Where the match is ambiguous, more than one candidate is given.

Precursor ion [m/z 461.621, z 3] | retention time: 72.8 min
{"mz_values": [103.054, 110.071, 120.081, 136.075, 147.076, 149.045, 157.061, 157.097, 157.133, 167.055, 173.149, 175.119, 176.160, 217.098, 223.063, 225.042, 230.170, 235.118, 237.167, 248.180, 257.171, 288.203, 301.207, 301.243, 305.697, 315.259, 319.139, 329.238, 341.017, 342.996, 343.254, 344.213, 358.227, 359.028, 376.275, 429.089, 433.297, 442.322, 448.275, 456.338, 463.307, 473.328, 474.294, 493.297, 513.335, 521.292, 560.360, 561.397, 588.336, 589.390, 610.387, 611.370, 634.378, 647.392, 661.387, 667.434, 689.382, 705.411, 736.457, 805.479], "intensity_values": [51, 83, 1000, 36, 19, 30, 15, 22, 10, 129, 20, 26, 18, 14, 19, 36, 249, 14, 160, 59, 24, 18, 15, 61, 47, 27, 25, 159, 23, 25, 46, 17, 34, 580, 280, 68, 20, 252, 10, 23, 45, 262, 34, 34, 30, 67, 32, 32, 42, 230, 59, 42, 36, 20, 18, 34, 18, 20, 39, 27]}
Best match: [TMT6plex]-VLFFSSPK[TMT6plex]
ID confidence: 0.99
Mods: a TMT 6/10/11-plex tag on the N-terminus and a TMT 6/10/11-plex tag on K8
Explained intensity: 57%
Bond coverage: 7 of 7
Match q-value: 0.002
Protein: 26S proteasome non-ATPase regulatory subunit 8 (PSMD8, I3J8C4)
Position in protein: 198-205
Precursor neutral mass: 1381.841 Da
Stretches of unproven order: none
Peaks accounted for:
imm(F) 120.081
whole tag 230.170
y2++ 237.167
a1+ 301.243
b1+ 329.238
y1+ 376.275
b2+ 442.322
y2+ 473.328
y3+ 560.360
a3+ 561.397
b3+ 589.390
y4+ 647.392
b4+ 736.457
b5-H2O+ 805.479

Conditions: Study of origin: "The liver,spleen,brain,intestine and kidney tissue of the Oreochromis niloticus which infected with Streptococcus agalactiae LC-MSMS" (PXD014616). The sample is from Oreochromis niloticus niloticus. Recorded for this sample: fraction: 10. The digestion used trypsin. Fragmentation: HCD; instrument: Q Exactive.